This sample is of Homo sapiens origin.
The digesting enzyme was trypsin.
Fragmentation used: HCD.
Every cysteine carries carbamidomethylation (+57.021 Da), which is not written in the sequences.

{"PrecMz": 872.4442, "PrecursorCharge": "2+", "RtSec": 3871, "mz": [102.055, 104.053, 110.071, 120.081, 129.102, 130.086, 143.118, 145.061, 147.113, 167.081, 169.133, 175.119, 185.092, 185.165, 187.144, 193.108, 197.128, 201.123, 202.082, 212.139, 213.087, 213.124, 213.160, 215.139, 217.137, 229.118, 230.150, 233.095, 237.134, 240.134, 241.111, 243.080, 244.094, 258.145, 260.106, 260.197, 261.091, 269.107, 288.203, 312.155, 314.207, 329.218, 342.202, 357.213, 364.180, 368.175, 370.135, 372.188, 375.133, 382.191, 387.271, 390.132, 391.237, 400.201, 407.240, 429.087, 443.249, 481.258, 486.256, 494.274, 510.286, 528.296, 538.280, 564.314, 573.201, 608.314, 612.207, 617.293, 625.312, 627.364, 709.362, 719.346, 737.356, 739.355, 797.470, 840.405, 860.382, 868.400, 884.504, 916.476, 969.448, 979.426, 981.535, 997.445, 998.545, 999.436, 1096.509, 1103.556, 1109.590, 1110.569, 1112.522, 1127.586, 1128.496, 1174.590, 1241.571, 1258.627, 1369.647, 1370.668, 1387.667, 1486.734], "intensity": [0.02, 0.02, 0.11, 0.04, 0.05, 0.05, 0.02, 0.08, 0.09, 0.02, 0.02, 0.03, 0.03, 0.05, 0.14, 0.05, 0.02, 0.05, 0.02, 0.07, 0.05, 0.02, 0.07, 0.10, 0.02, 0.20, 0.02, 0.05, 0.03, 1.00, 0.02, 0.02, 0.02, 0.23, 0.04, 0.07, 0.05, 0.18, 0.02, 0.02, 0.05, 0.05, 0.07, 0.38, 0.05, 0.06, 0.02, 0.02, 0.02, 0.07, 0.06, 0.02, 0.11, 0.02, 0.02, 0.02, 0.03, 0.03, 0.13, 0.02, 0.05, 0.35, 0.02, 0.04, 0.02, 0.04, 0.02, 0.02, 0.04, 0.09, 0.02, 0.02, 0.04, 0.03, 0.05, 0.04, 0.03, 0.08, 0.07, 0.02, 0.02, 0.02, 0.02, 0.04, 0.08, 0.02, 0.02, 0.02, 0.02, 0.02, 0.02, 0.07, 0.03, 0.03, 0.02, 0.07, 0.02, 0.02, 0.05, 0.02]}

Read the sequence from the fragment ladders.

The precursor m/z of 872.4442 at charge 2+ translates to a neutral mass of 1742.874 Da.

y-ion ladder, read starting at the C-terminus, from H2O plus a proton (19.018):
y1 147.113: +128.095 = K
y2 260.197: +113.084 = L/I
y3 391.237: +131.040 = M
y4 528.296: +137.059 = H
y5 627.364: +99.068 = V
y7 797.470: +170.106 = a gap, perhaps A + V, or G + L/I
y8 884.504: +87.034 = S
y9 998.545: +114.041 = N
y10 1127.586: +129.041 = E
y11 1258.627: +131.041 = M
y12 1387.667: +129.040 = E
y13 1486.734: +99.067 = V
Step from the final y ion to the whole peptide (MH+): 257.15 = a gap, perhaps E + K, or R + T

From the N-terminus, the b series, with one proton (1.007) as its origin:
b? 145.061: +144.054 = a gap, perhaps G + S
b? 258.145: +113.084 = L/I
b? 357.213: +99.068 = V
b? 486.256: +129.043 = E
b? 617.293: +131.037 = M
b? 860.382: +243.089 = a gap, perhaps D + Q, or E + N, or G + W

Combined: {144.054}LVEMENS{170.106}VHMLK. These steps give only the mass of each gap. Mass does not tell L from I, so L stands for either.

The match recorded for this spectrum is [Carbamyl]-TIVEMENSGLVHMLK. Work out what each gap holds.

144.054: [Carbamyl]-T, 144.053 by calculation
170.106: GL, 170.106 by calculation
Total: 1742.870 Da calculated, 1742.874 Da from the precursor.

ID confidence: 99%
Ions assigned: 147.11 (y1); 260.20 (y2); 391.24 (y3); 528.30 (y4); 627.36 (y5); 797.47 (y7); 884.50 (y8); 998.55 (y9); 1127.59 (y10); 1258.63 (y11); 1387.67 (y12); 1486.73 (y13); 145.06 (b1); 258.15 (b2); 357.21 (b3); 486.26 (b4); 617.29 (b5); 860.38 (b7); 129.10 (y1-18); 130.09 (y1-17); 510.29 (y4-18); 1110.57 (y10-17); 240.13 (b2-18); 230.15 (a2); 329.22 (a3); 185.17 (IV-28 internal); 201.12 (VE-28 internal); 202.08 (NS internal); 213.16 (IV internal); 229.12 (VE internal); 233.10 (EM-28 internal); 237.13 (VH internal); 241.11 (HM-28 internal); 243.08 (EM-18 internal); 244.09 (EN internal); 261.09 (EM internal); 269.11 (HM internal); 342.20 (IVE internal); 368.18 (VHM internal); 372.19 (NSGL internal); 375.13 (MEN internal); 382.19 (HML internal); 390.13 (EME internal); 407.24 (GLVH internal); 481.26 (LVHM internal); 102.06 (immonium E); 104.05 (immonium M); 110.07 (immonium H)